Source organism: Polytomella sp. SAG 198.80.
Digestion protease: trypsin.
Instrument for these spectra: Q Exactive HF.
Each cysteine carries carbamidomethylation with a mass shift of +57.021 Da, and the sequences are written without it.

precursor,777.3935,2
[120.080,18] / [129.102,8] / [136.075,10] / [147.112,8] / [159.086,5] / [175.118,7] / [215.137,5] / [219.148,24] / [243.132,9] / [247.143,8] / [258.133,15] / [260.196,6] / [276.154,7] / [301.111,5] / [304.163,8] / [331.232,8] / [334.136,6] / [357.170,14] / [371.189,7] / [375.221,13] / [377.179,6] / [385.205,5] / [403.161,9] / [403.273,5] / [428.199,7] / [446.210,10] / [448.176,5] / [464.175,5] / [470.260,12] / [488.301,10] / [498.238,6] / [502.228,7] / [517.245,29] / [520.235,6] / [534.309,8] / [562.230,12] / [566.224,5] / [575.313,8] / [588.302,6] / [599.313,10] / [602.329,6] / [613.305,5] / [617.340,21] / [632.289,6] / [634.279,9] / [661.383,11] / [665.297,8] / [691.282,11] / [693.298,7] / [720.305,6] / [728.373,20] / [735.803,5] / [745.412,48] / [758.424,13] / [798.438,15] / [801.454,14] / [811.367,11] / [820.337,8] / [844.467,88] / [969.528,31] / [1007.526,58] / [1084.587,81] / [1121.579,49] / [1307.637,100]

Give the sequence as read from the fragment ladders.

The precursor, m/z 777.3935 with charge state 2+, has neutral mass 1552.772 Da.

Stepping through the y ions from the C-terminus, beginning from water plus a proton (19.018):
y1 147.112: +128.094 = K
y2 276.154: +129.042 = E
y3 375.221: +99.067 = V
y4 488.301: +113.080 = L/I
y5 617.340: +129.039 = E
y6 745.412: +128.072 = Q
y7 844.467: +99.055 = V
y8 1007.526: +163.059 = Y
y9 1121.579: +114.053 = N
y11 1307.637: +186.058 = maybe A + D, or E + G; order not shown
Last y ion to MH+: 246.14 = maybe F + V; order not shown

The b series is read from the N-terminus and starts from a proton (1.007):
b2 247.143: +246.136 = maybe F + V; order not shown
b3 304.163: +57.020 = G

Between the cleavages of b 304.163 and y 1121.579, by the precursor mass: 129.05 = E

That gives {246.136}GENYVQELVEK; these steps do not settle the rest. Read L as L or I.

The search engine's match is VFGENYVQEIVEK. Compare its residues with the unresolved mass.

The gap of 246.136 is VF, calculated 246.137.
Total: 1552.777 Da calculated, 1552.772 Da from the precursor.

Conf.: 0.99
Peak assignments:
  147.11 y1
  276.15 y2
  375.22 y3
  488.30 y4
  617.34 y5
  745.41 y6
  844.47 y7
  1007.53 y8
  1121.58 y9
  1307.64 y11
  247.14 b2
  304.16 b3
  129.10 y1-H2O
  728.37 y6-NH3
  219.15 a2
  215.14 internal EI-CO
  243.13 internal EI
  301.11 internal GEN
  334.14 internal FGE
  371.19 internal QEI
  377.18 internal NYV
  448.18 internal FGEN
  464.18 internal GENY
  470.26 internal VQEI
  520.24 internal YVQE
  120.08 F immonium
  136.08 Y immonium